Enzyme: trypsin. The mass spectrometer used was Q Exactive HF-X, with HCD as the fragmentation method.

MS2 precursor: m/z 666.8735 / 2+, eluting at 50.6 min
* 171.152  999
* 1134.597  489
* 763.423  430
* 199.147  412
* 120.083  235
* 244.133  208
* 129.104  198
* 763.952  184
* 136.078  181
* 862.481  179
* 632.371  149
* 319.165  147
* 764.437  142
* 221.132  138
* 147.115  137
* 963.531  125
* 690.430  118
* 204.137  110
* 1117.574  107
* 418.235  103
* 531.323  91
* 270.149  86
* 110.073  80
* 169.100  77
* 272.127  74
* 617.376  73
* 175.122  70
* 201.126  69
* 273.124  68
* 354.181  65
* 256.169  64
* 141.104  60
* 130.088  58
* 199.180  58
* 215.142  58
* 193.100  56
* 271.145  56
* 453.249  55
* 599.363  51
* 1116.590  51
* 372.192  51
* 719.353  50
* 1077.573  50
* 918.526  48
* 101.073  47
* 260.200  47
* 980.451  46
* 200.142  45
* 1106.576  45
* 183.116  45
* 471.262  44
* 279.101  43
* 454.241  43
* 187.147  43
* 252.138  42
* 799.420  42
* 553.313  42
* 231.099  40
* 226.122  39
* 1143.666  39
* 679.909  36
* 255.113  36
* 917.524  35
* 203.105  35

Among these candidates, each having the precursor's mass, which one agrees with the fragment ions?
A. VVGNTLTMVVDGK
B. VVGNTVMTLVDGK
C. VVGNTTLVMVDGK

The answer is B.

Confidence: 99%
Peaks accounted for: 129.104 y(1)-H2O, 130.088 y(1)-NH3, 147.115 y(1), 171.152 a(2), 183.116 internal TV-H2O, 187.147 internal TL-CO, 199.147 b(2), 201.126 internal TV, 204.137 y(2), 215.142 internal TL, 255.113 internal GNT-H2O, 256.169 b(3), 271.145 internal VGN, 272.127 internal VDG, 273.124 internal GNT, 319.165 y(3), 372.192 internal VGNT, 418.235 y(4), 453.249 b(5)-H2O, 454.241 b(5)-NH3, 471.262 b(5), 531.323 y(5), 632.371 y(6), 862.481 y(8), 963.531 y(9), 1077.573 y(10), 1116.590 y(11)-H2O, 1117.574 y(11)-NH3, 1134.597 y(11)